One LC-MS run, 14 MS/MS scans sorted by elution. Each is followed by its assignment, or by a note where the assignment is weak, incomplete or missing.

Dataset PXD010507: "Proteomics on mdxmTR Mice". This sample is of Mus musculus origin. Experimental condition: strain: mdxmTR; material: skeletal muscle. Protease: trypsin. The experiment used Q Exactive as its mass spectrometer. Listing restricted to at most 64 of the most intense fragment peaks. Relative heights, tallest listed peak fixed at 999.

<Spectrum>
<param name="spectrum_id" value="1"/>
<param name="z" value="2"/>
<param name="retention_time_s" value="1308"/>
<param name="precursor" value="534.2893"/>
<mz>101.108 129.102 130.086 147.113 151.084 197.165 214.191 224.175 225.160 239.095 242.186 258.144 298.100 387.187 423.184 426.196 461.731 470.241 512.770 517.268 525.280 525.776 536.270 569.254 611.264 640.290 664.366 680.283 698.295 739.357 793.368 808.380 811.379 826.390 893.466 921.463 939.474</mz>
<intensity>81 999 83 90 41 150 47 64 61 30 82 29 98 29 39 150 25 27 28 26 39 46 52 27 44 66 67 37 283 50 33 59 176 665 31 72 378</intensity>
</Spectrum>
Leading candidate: KLSVVDQEK plus a sodium ion in place of a proton (+21.982 Da), site not determined
Probability correct: 90%
Alternative assignments: none in contention
Identified fragments: 129.102 is y1-H2O; 826.390 is y7; 939.474 is y8; 426.196 is y3; 147.113 is y1; 130.086 is y1-NH3; 242.186 is b2; 101.108 is a1; 921.463 is b8; 640.290 is y5; 224.175 is b2-H2O; 225.160 is b2-NH3; 808.380 is y7-H2O; 739.357 is y6; 214.191 is a2; 525.776 is prec-NH3²⁺; 525.280 is prec-H2O²⁺; 893.466 is a8; 470.241 is y8²⁺; 461.731 is y8-NH3²⁺

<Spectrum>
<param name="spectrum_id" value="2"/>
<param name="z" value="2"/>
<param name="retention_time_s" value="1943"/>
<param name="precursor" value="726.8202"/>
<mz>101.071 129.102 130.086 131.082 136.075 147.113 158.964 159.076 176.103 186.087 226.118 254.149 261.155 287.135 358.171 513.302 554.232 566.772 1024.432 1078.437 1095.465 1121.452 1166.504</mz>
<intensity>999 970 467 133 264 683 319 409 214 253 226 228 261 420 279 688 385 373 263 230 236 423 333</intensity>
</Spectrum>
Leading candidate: TGQAAGFSYTDANK and a sodium ion in place of a proton (+21.982 Da), position not fixed by the fragments
Probability correct: 90%
Alternative assignments: none in contention
Identified fragments: 101.071 is imm Q; 129.102 is y1-H2O; 147.113 is y1; 130.086 is y1-NH3; 1121.452 is b11; 287.135 is b3; 159.076 is b2; 1166.504 is y11; 358.171 is b4; 136.075 is imm Y; 1024.432 is y9; 261.155 is y2; 186.087 is internal-GQ; 1095.465 is y10; 1078.437 is y10-NH3; 131.082 is a2

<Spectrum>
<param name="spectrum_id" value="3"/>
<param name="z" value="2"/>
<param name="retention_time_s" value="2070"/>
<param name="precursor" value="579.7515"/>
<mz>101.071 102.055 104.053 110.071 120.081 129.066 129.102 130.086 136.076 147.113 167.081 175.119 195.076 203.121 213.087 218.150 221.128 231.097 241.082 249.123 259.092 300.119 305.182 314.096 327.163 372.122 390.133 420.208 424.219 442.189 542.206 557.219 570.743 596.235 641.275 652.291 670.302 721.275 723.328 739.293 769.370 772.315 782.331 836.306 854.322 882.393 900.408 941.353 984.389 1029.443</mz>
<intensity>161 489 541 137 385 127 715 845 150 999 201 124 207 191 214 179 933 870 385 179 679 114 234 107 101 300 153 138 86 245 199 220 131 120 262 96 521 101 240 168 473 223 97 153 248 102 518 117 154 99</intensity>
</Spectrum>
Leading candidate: EEMVLDDSAK with a sodium ion in place of a proton (+21.982 Da) (unlocalised)
Probability correct: 90%
Alternative assignments: none in contention
Identified fragments: 147.113 is y1; 231.097 is a2; 130.086 is y1-NH3; 129.102 is y1-H2O; 259.092 is b2; 104.053 is imm M; 670.302 is y6; 900.408 is y8; 102.055 is a1; 769.370 is y7; 241.082 is b2-H2O; 372.122 is b3-H2O; 854.322 is b7; 305.182 is y3; 557.219 is y5; 218.150 is y2; 739.293 is b6; 390.133 is b3; 836.306 is b7-H2O; 420.208 is y4; 570.743 is prec-H2O²⁺; 941.353 is b8; 882.393 is y8-H2O; 652.291 is y6-H2O

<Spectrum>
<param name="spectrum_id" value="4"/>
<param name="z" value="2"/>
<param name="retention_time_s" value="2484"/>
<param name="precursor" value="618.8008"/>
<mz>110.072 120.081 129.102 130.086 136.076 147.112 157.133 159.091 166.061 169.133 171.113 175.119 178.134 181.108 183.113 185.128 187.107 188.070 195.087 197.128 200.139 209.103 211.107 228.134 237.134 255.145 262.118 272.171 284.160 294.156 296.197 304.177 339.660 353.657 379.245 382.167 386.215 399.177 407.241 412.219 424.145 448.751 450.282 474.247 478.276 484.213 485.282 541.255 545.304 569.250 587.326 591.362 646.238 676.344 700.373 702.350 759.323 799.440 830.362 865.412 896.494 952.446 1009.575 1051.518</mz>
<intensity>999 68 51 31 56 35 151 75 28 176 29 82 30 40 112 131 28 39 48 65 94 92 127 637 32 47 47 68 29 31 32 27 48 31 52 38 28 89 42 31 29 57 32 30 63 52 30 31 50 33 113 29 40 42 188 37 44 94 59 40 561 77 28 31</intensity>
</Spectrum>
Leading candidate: LGVHALSC(cam)HGW
Probability correct: 90%
Alternative assignments: none in contention
Identified fragments: 110.072 is imm H; 399.177 is y3; 159.091 is imm W; 478.276 is b5; 830.362 is y7; 484.213 is y8²⁺; 379.245 is a4; 262.118 is y2; 759.323 is y6; 407.241 is b4; 646.238 is y5; 450.282 is a5; 294.156 is internal-GVH; 171.113 is b2; 591.362 is b6

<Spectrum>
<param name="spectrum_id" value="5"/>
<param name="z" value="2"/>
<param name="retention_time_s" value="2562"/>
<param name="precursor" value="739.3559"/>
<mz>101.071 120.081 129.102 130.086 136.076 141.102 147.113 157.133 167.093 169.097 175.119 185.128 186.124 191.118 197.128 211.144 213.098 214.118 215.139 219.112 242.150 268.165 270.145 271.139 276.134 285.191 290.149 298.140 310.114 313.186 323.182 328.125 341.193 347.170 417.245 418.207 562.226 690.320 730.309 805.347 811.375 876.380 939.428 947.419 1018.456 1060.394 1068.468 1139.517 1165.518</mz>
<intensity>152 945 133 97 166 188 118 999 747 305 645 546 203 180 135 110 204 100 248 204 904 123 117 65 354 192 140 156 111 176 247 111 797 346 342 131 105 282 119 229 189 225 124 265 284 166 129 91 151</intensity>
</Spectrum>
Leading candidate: AIGAFAAADSFDH(cam)K
Probability correct: 75%
Alternative assignments: none of these 25%
Identified fragments: 157.133 is a2; 120.081 is imm F; 242.150 is b3; 341.193 is y2; 185.128 is b2; 276.134 is internal-GAF; 347.170 is internal-GAFA; 1018.456 is y9; 690.320 is y5; 947.419 is y8; 323.182 is y2-H2O; 805.347 is y6; 876.380 is y7; 219.112 is internal-AF; 285.191 is a4; 191.118 is internal-AF-CO; 313.186 is b4; 1165.518 is y10; 290.149 is internal-AFA; 129.102 is y1-H2O; 147.113 is y1; 310.114 is internal-DH(cam); 214.118 is internal-AAA; 130.086 is y1-NH3

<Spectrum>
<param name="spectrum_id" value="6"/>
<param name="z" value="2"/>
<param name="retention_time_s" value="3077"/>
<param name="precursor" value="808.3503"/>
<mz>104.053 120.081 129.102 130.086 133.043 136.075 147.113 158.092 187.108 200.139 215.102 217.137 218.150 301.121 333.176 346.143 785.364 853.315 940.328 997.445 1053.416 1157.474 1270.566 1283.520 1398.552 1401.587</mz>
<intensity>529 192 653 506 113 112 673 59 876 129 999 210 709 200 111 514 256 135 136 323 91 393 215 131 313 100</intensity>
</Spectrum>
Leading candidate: DVMIC(cam)PDTSLEDAK + a sodium ion in place of a proton (+21.982 Da) (site open)
Probability correct: 90%
Alternative assignments: none in contention
Identified fragments: 215.102 is b2; 187.108 is a2; 218.150 is y2; 147.113 is y1; 129.102 is y1-H2O; 104.053 is imm M; 346.143 is b3; 130.086 is y1-NH3; 1157.474 is y10; 997.445 is y9; 1398.552 is b12; 785.364 is y7; 1270.566 is y11; 1283.520 is b11; 200.139 is y2-H2O; 133.043 is imm C(cam); 333.176 is y3; 1401.587 is y12

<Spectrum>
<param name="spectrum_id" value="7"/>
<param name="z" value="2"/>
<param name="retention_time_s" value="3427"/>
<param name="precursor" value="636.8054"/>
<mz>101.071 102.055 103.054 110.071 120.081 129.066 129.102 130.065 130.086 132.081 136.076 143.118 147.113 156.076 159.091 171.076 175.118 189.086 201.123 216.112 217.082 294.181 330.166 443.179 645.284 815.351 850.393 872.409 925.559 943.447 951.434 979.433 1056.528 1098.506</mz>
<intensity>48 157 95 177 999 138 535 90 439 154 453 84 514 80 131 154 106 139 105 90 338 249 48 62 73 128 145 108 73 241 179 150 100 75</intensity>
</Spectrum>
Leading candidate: TDIANLAEEFK, carrying a sodium ion in place of a proton (+21.982 Da) at an undetermined site
Probability correct: 90%
Alternative assignments: none in contention
Identified fragments: 120.081 is imm F; 129.102 is y1-H2O; 147.113 is y1; 130.086 is y1-NH3; 217.082 is b2; 294.181 is y2; 943.447 is y8; 951.434 is a9; 102.055 is imm E; 979.433 is b9; 850.393 is b8; 189.086 is a2; 872.409 is y7; 1056.528 is y9; 645.284 is y5; 330.166 is b3

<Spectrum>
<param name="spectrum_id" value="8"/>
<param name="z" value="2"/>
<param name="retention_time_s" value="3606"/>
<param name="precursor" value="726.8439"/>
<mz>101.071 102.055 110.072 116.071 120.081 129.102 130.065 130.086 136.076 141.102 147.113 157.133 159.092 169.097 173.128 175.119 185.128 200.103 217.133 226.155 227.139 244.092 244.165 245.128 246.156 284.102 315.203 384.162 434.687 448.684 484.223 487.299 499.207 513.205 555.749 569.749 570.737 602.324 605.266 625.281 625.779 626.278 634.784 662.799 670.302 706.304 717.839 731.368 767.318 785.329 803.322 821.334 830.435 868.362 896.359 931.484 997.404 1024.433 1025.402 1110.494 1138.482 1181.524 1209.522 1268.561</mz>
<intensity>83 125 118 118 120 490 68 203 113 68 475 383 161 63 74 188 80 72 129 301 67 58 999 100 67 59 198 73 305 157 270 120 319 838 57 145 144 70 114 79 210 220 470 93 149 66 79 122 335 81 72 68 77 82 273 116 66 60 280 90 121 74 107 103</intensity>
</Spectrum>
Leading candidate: ALPFWNEEIAPK + a calcium ion in place of two protons (+37.947 Da) (site open)
Probability correct: 90%
Alternative assignments: none in contention
Identified fragments: 244.165 is y2; 129.102 is y1-H2O; 147.113 is y1; 634.784 is y10²⁺; 157.133 is a2; 226.155 is y2-H2O; 1025.402 is b8; 896.359 is b7; 626.278 is y10-H2O²⁺ M+1; 625.779 is y10-H2O²⁺; 130.086 is y1-NH3; 315.203 is y3; 159.092 is imm W; 217.133 is internal-PF-CO; 102.055 is imm E; 1138.482 is b9; 120.081 is imm F; 1209.522 is b10; 1268.561 is y10; 245.128 is internal-PF; 1110.494 is a9; 868.362 is a7; 185.128 is b2; 717.839 is prec-H2O²⁺; 1181.524 is a10; 821.334 is y7-NH3; 141.102 is internal-AP-CO; 227.139 is y2-NH3; 706.304 is y6-H2O; 997.404 is a8; 169.097 is internal-AP; 1024.433 is y8

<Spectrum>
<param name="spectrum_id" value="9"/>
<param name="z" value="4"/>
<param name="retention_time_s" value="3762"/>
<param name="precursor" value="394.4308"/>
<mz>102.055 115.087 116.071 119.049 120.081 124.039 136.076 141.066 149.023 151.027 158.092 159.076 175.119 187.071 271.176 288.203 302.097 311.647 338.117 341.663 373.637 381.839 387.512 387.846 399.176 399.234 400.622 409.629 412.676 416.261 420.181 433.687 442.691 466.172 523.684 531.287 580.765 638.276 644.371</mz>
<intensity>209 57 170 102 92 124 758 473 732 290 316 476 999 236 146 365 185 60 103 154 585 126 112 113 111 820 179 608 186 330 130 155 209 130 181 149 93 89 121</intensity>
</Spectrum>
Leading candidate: IGEDYISDLDQLR with a calcium ion in place of two protons (+37.947 Da); the site is not settled
Probability correct: 90%
Alternative assignments: none in contention
Identified fragments: 175.119 is y1; 399.234 is y3-NH3; 136.076 is imm Y; 159.076 is internal-GE-CO; 288.203 is y2; 416.261 is y3; 158.092 is y1-NH3; 187.071 is internal-GE; 442.691 is y7²⁺; 102.055 is imm E; 302.097 is internal-GED; 433.687 is y7-H2O²⁺; 531.287 is y4; 271.176 is y2-NH3; 644.371 is y5; 399.176 is y6²⁺; 580.765 is y9²⁺; 638.276 is y10²⁺

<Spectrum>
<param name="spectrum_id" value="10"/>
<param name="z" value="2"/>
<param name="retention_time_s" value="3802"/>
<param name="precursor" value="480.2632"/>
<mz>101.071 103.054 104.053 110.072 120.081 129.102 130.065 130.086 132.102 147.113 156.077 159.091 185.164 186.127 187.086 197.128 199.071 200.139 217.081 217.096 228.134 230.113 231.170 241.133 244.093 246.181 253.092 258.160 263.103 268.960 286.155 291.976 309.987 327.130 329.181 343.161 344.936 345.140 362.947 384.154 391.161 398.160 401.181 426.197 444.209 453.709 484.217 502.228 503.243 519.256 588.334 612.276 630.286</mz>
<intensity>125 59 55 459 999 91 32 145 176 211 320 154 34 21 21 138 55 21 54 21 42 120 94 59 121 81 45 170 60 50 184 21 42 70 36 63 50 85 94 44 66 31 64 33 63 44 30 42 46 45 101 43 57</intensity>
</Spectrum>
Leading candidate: WVDTQVVL
Probability correct: 99%
Alternative assignments: none in contention
Identified fragments: 286.155 is b2; 132.102 is y1; 258.160 is a2; 159.091 is imm W; 101.071 is imm Q; 231.170 is y2; 401.181 is b3; 630.286 is b5; 612.276 is b5-H2O; 502.228 is b4; 484.217 is b4-H2O

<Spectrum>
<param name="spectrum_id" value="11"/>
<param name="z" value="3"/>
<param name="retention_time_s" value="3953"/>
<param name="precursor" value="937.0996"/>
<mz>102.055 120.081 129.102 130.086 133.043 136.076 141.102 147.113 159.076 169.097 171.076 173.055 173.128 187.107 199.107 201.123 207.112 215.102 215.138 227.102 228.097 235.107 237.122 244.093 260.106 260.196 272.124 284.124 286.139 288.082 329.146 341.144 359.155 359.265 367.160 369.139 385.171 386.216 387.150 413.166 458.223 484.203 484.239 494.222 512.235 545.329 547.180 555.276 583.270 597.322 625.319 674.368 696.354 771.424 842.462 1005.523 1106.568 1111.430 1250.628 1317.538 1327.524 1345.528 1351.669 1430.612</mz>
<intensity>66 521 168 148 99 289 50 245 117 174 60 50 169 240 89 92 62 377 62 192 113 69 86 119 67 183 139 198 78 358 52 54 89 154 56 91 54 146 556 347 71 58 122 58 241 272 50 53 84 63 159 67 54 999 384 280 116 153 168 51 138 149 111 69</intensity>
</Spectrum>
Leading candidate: VDGDVC(cam)SLNEFSITGSTYAPEGEVLK + a sodium ion in place of a proton (+21.982 Da) (site open)
Probability correct: 90%
Alternative assignments: none in contention
Identified fragments: 771.424 is y7; 387.150 is b4; 120.081 is imm F; 842.462 is y8; 215.102 is b2; 288.082 is internal-DGD; 413.166 is internal-PEGE; 136.076 is imm Y; 1005.523 is y9; 545.329 is y5; 147.113 is y1; 512.235 is internal-PEGEV; 187.107 is a2; 284.124 is internal-PEG; 227.102 is internal-PE; 260.196 is y2; 169.097 is internal-AP; 173.128 is internal-SL-CO; 129.102 is y1-H2O; 1250.628 is y12; 625.319 is internal-PEGEVL; 359.265 is y3; 1111.430 is b10; 1345.528 is b12; 130.086 is y1-NH3; 386.216 is y7²⁺; 272.124 is b3; 1327.524 is b12-H2O; 159.076 is internal-TG; 1106.568 is y10; 1351.669 is y13; 133.043 is imm C(cam); 201.123 is internal-SL; 369.139 is b4-H2O; 359.155 is a4; 199.107 is internal-PE-CO; 286.139 is internal-GEV; 235.107 is internal-FS; 260.106 is internal-VC(cam); 674.368 is y6; 102.055 is imm E; 207.112 is internal-FS-CO; 215.138 is internal-IT; 1317.538 is a12; 141.102 is internal-AP-CO; 173.055 is internal-DG

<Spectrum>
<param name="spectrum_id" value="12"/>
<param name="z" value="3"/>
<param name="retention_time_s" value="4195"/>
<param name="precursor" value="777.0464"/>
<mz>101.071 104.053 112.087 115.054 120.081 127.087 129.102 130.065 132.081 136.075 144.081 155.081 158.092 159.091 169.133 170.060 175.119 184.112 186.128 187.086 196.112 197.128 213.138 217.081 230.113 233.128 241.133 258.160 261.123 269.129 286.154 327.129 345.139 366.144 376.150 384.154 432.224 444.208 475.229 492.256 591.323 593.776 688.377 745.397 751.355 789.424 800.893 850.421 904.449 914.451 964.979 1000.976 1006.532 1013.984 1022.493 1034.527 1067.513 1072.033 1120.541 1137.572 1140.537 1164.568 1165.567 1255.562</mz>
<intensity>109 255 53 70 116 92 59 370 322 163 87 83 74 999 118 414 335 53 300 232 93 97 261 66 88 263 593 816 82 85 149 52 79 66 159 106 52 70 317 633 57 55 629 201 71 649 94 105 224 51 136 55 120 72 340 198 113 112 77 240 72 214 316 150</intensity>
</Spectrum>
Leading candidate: unidentified

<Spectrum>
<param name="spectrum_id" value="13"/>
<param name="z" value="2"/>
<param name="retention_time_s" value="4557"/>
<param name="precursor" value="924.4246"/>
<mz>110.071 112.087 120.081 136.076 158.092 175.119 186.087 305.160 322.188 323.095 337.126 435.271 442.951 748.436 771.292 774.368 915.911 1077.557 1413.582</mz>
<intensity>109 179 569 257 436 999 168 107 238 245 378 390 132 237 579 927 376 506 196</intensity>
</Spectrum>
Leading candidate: NADGYIDAEELAEIFR + a sodium ion in place of a proton (+21.982 Da) (site open)
Probability correct: 40%
Alternative assignments: none of these 60%
Identified fragments: 175.119 is y1; 771.292 is b7; 120.081 is imm F; 1077.557 is y9; 158.092 is a2; 435.271 is y3; 915.911 is prec-NH3²⁺; 136.076 is imm Y; 323.095 is b3; 322.188 is y2; 748.436 is y6; 1413.582 is b13; 112.087 is imm R-NH3; 186.087 is b2; 305.160 is y2-NH3

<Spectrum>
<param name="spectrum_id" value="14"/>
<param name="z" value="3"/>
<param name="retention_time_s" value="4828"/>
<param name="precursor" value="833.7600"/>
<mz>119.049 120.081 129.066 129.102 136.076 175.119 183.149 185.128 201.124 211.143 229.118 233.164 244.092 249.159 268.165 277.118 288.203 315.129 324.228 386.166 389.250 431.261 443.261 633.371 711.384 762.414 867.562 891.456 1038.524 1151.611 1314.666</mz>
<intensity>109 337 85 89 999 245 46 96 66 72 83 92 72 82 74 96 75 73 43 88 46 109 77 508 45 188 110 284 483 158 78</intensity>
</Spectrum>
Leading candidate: LATMAGLAAGADAAYIFEEPFTIR
Probability correct: 90%
Alternative assignments: none in contention
Identified fragments: 136.076 is imm Y; 633.371 is y5; 1038.524 is y8; 120.081 is imm F; 891.456 is y7; 175.119 is y1; 762.414 is y6; 1151.611 is y9; 277.118 is internal-FE; 185.128 is b2; 129.066 is internal-AG; 1314.666 is y10; 288.203 is y2; 268.165 is b3-H2O; 315.129 is internal-AGAD; 244.092 is internal-GAD; 389.250 is y3; 711.384 is b8-H2O